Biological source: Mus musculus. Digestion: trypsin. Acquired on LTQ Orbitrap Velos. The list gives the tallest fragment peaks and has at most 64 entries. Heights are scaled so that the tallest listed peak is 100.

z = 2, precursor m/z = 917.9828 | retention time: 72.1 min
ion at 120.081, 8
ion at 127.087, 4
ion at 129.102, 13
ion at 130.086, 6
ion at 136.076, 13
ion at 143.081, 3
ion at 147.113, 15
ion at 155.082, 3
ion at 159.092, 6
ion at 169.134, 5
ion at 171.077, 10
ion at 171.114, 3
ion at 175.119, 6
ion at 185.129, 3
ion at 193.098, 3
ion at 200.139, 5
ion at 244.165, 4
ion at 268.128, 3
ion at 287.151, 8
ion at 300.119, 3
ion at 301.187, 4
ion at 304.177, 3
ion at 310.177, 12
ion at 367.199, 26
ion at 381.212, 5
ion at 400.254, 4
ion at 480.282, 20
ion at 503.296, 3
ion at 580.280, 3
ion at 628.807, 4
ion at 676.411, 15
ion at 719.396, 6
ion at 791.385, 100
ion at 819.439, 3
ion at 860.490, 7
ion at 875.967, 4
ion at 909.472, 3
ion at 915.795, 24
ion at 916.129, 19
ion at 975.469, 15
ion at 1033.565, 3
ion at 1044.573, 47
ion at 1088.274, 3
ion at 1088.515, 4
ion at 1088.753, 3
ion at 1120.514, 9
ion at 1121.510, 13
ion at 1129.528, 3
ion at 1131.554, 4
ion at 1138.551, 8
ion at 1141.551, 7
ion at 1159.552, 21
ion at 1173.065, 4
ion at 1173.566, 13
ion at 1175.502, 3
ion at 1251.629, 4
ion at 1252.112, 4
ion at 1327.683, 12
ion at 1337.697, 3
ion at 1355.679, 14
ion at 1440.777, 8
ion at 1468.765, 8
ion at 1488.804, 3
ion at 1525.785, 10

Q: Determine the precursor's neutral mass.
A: The calculation (m/z − 1.00728) × 2 returns 1833.951 Da.

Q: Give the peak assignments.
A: y1 = 147.113 | y2 = 310.177 | y3 = 367.199 | y4 = 480.282 | y6 = 676.411 | y8 = 860.490 | y10 = 1044.573 | b2 = 304.177 | b6 = 791.385 | b8 = 975.469 | b10 = 1159.552 | b10++ = 580.280 | b11++ = 628.807 | b12 = 1355.679 | b13 = 1468.765 | b14 = 1525.785 | y1-H2O = 129.102 | y1-NH3 = 130.086 | b2-NH3 = 287.151 | b10-H2O = 1141.551 | a10 = 1131.554 | a12 = 1327.683 | parent-NH3++ = 909.472 | int(LG) = 171.114 | int(DPS) = 300.119 | int(PSPV) = 381.212 | imm(F) = 120.081 | imm(Y) = 136.076 | imm(W) = 159.092

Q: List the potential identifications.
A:
1) FRVSWDPSPSPVLGYK - 0.99

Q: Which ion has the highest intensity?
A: m/z 791.385 corresponds to b6, i.e. the first 6 residues (FRVSWD), charge 1+.

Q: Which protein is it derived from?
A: Collagen alpha-1(XII) chain (Col12a1, Q60847), residues 2134 to 2149.